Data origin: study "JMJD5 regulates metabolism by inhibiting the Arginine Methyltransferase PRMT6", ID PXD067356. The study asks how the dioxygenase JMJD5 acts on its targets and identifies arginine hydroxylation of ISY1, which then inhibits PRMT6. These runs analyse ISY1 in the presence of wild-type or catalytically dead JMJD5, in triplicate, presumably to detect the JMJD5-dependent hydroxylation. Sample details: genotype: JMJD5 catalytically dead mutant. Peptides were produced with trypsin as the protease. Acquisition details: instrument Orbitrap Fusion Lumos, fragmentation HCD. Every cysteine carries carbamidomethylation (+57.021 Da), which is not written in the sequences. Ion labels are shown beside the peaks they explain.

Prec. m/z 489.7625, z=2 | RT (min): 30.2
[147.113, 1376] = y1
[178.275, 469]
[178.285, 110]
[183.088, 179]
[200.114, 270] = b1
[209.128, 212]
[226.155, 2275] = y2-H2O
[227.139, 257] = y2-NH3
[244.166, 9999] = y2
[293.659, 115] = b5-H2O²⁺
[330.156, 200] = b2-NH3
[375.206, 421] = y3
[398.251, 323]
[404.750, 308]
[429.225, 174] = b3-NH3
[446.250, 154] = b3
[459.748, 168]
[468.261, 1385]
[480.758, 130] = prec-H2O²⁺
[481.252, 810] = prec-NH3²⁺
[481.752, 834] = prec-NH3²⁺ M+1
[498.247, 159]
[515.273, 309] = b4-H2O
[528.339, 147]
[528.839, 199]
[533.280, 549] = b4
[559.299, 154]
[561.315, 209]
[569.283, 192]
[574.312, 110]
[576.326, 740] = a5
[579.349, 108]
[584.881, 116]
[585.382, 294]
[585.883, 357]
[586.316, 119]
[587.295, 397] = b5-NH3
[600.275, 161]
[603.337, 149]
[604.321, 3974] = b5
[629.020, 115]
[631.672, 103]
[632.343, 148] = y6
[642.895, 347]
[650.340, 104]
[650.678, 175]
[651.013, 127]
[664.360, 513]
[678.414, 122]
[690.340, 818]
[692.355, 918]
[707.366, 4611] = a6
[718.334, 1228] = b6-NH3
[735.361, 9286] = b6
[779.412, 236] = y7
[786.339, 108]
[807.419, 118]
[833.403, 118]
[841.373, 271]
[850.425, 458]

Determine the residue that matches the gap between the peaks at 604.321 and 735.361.
It works out to 131.040, which fits methionine (M) (residue mass 131.040).

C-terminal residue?
Lysine (K).

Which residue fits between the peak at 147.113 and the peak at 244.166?
The residue matching the gap of 97.053 is proline (P), residue mass 97.053.

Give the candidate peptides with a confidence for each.
[+43.0058]-RFVSAMPK
ID confidence: 0.90

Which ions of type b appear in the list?
b1, b3, b4, b5 and b6.

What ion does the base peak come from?
mz=244.166; ion=y2; description=the last 2 residues (PK), charge 1+

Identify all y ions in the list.
y1, y2, y3, y6 and y7.